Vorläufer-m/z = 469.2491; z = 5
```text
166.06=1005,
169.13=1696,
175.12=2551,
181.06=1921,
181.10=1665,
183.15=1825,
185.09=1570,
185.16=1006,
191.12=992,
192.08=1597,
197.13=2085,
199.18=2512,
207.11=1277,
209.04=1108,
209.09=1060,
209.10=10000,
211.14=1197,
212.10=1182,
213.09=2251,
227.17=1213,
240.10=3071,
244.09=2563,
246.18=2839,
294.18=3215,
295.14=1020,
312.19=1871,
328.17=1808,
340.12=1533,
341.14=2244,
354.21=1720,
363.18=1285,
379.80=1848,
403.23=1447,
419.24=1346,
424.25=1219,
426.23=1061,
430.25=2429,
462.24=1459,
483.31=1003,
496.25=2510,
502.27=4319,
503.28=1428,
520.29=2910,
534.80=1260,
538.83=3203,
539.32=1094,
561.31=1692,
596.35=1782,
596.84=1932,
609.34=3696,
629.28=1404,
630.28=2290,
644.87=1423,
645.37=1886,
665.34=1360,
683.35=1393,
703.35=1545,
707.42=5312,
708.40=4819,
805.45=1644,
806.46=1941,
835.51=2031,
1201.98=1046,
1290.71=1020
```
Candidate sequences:
1. AHPLTYQQDPDGAIKPQHVVK (almost certain)
Modified residues: none
Formula: C105H164N30O31
Monoisotopic mass: 2341.2179 Da
Share of listed intensity explained: 45%
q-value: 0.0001
Organism: Nitrospira moscoviensis
Measured neutral mass: 2341.209 Da
Fragment matches: b2 at 209.10, y6 at 707.42, b5-H2O at 502.27, int. PLT-H2O at 294.18, y10^2 at 538.83, b5 at 520.29, y2 at 246.18, int. DGA at 244.09, y12^3 at 430.25, int. QDP at 341.14, y7 at 835.51, y11^2 iso1 at 596.84, y12^2 iso1 at 645.37, int. PLT at 312.19, y11^2 at 596.35, y6^2 at 354.21, int. PQHV at 462.24, y12^2 at 644.87, b6 at 683.35, b6-H2O at 665.34, b4 at 419.24, int. PQH at 363.18
Probably co-isolated: MPVIYASR, 2+, precursor 468.75. Ions: y1 at 175.12, b3 at 328.17, y4 at 496.25, y5 at 609.34, y6 at 708.40, y7 at 805.45

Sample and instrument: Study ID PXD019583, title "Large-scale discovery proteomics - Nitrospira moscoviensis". The sample material stems from Nitrospira moscoviensis. Sample details: run type: fraction series; strain: M-1; genome: NZ_CP011801.1; material: cells; medium: NOB mineral salts medium with nitrite; setting: membrane bioreactor, steady state; extract: soluble protein fraction, high pH reversed-phase fractionated; fraction: high pH fraction 4. Protein digestion was performed with trypsin. Data were collected on Q Exactive.